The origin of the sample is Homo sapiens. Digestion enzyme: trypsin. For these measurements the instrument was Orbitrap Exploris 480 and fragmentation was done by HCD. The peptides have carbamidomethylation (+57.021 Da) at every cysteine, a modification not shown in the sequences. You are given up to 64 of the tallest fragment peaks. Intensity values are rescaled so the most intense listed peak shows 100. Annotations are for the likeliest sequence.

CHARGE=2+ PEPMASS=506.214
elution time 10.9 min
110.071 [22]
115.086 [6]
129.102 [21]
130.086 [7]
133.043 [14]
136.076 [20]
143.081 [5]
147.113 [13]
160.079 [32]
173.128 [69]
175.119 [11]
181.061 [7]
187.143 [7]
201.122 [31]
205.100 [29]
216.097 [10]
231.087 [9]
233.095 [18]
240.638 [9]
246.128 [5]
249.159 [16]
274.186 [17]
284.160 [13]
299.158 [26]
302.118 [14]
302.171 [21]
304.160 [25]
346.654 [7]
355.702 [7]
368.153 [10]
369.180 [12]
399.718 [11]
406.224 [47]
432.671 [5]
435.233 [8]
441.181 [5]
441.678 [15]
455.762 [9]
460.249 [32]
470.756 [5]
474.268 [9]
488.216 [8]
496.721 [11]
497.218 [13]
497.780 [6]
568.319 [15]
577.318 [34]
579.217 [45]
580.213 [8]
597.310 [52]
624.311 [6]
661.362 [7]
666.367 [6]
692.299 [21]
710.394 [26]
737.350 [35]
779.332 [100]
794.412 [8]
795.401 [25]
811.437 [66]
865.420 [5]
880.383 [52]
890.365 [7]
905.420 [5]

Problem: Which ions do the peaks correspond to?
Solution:
- 133.043: Imm-C(cam)
- 175.119: y1
- 205.100: a2
- 233.095: b2
- 284.160: internal TSI-H2O
- 302.118: b3-H2O
- 302.171: internal TSI
- 304.160: y2
- 346.654: y5^2
- 579.217: y4
- 692.299: y5
- 779.332: y6
- 880.383: y7

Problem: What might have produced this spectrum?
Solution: MTSICDER
Match probability: 0.99